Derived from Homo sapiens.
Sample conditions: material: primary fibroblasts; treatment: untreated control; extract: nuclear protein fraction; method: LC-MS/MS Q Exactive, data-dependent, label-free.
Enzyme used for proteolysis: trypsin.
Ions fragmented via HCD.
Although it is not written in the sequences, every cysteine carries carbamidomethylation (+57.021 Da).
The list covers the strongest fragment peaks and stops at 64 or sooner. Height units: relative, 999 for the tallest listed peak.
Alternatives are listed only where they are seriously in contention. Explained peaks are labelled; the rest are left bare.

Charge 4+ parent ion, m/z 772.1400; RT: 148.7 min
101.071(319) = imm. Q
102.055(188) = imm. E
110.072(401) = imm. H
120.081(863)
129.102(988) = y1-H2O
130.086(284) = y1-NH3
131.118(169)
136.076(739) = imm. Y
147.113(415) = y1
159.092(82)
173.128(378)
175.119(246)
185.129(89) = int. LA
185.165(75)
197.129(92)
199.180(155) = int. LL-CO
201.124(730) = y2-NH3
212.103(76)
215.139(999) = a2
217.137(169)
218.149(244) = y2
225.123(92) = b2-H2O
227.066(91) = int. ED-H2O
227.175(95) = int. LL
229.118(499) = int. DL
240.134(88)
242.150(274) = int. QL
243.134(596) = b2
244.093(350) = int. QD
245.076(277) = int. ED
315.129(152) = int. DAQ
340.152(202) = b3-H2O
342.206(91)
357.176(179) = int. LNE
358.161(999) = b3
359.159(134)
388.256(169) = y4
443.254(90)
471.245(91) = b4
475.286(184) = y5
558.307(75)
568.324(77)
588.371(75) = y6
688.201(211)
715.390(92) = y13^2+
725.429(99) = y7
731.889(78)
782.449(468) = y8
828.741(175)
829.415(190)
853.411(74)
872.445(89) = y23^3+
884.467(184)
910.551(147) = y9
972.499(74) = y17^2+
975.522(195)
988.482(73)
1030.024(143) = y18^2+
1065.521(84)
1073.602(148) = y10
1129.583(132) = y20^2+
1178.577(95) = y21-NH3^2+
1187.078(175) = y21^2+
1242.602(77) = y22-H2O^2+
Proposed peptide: LEDLLQ[+0.9840]DAQDEKEQLNEYKGHLSGLAK 0.55; LEDLLQDAQDEKEQLNEYKGHLSGLAK via the M+1 peak 0.35; LEDLLQDAQ[+0.9840]DEKEQLNEYKGHLSGLAK 0.05
Protein's organism: Homo sapiens
Neutral mass: 3084.531 Da